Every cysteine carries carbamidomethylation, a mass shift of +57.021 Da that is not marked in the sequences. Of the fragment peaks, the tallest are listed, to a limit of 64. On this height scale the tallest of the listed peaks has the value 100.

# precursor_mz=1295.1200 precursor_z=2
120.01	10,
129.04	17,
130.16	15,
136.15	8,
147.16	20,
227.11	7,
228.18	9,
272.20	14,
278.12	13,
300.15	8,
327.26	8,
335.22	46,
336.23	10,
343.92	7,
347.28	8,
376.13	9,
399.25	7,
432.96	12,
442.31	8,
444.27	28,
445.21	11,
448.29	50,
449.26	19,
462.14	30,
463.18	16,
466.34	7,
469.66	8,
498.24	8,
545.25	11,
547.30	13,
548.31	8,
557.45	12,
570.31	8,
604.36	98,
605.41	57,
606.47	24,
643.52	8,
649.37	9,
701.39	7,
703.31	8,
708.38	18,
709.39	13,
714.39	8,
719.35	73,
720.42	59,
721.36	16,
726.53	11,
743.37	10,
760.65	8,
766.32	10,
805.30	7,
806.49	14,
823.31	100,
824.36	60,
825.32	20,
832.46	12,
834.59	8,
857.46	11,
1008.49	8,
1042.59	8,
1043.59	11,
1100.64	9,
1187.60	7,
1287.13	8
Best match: DRGDTYN(deam)GQFFTSGPLIDGVLGMK
Probability correct: 0.90
Modifications: deamidation on N7
Molecular formula: C114H173N29O38S
Matched intensity: 55%
Backbone bonds with an ion: 15 of 23
Fragment matches:
120.01	10 = imm F,
129.04	17 = y1-18,
130.16	15 = unknown,
136.15	8 = imm Y,
147.16	20 = y1,
227.11	7 = unknown,
228.18	9 = unknown,
272.20	14 = b2,
278.12	13 = y2,
300.15	8 = unknown,
327.26	8 = unknown,
335.22	46 = y3,
336.23	10 = unknown,
343.92	7 = unknown,
347.28	8 = unknown,
376.13	9 = unknown,
399.25	7 = unknown,
432.96	12 = unknown,
442.31	8 = unknown,
444.27	28 = b4,
445.21	11 = b4 isotope,
448.29	50 = y4,
449.26	19 = y4 isotope,
462.14	30 = unknown,
463.18	16 = unknown,
466.34	7 = unknown,
469.66	8 = unknown,
498.24	8 = unknown,
545.25	11 = b5,
547.30	13 = y5,
548.31	8 = unknown,
557.45	12 = unknown,
570.31	8 = unknown,
604.36	98 = y6,
605.41	57 = unknown,
606.47	24 = unknown,
643.52	8 = unknown,
649.37	9 = unknown,
701.39	7 = y7-18,
703.31	8 = unknown,
708.38	18 = b6,
709.39	13 = unknown,
714.39	8 = unknown,
719.35	73 = y7,
720.42	59 = unknown,
721.36	16 = unknown,
726.53	11 = unknown,
743.37	10 = unknown,
760.65	8 = unknown,
766.32	10 = unknown,
805.30	7 = b7-18,
806.49	14 = unknown,
823.31	100 = b7,
824.36	60 = b7 isotope,
825.32	20 = unknown,
832.46	12 = y8,
834.59	8 = unknown,
857.46	11 = unknown,
1008.49	8 = b9,
1042.59	8 = y10,
1043.59	11 = unknown,
1100.64	9 = unknown,
1187.60	7 = unknown,
1287.13	8 = unknown

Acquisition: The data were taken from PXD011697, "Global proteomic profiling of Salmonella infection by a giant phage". The sample: organism: Salmonella enterica serovar Typhimurium; material: cells; medium: M9CA medium with glucose. Proteolysis: trypsin. The data come from Orbitrap Fusion Lumos. Fragments were measured at unit resolution, so match them within 0.5 m/z.